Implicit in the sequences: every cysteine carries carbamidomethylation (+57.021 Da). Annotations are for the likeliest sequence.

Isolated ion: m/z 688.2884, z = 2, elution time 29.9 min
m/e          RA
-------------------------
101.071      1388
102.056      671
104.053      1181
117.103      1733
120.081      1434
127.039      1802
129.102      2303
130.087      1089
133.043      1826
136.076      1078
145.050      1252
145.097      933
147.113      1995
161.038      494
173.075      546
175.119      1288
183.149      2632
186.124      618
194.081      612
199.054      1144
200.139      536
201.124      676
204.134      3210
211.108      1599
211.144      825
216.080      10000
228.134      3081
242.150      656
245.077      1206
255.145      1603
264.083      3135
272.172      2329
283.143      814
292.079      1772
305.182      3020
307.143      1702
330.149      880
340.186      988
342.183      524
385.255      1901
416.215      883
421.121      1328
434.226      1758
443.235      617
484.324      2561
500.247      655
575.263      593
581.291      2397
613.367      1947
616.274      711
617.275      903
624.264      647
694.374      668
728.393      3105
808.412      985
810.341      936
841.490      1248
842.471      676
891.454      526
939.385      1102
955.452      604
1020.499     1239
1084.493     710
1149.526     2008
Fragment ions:
| m/z | ion |
|---|---|
| 147.113 | y1 +K |
| 204.134 | y2 +G |
| 305.182 | y3 +T |
| 434.226 | y4 +E |
| 581.291 | y5 +F |
| 694.374 | y6 +L |
| 808.412 | y7 +N |
| 955.452 | y8 +M(+15.99) |
| 1084.493 | y9 +E |
| 292.079 | b2 +CM |
| 421.121 | b3 +E |
| 129.102 | y1-H2O |
| 130.087 | y1-NH3 |
| 186.124 | y2-H2O |
| 416.215 | y4-H2O |
| 891.454 | y8-CH4SO |
| 1020.499 | y9-CH4SO |
| 133.043 | a1 |
| 264.083 | a2 |
| 102.056 | imm(E) |
| 104.053 | imm(M) |
| 120.081 | imm(F) |
Peptide: CMEM(+15.99)NLFETGK - 0.99
Intensity explained: 35%
Bond coverage: 9 of 10
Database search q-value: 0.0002
Protein: Lectin (LOC106597314, A0A1S3QVR5)
Organism: Salmo salar
Order taken from the database: C1-M2

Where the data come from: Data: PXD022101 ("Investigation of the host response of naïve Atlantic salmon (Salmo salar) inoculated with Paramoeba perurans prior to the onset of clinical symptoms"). Taxon: Salmo salar. The peptides result from digestion with trypsin. Spectra were recorded on Q Exactive using HCD fragmentation.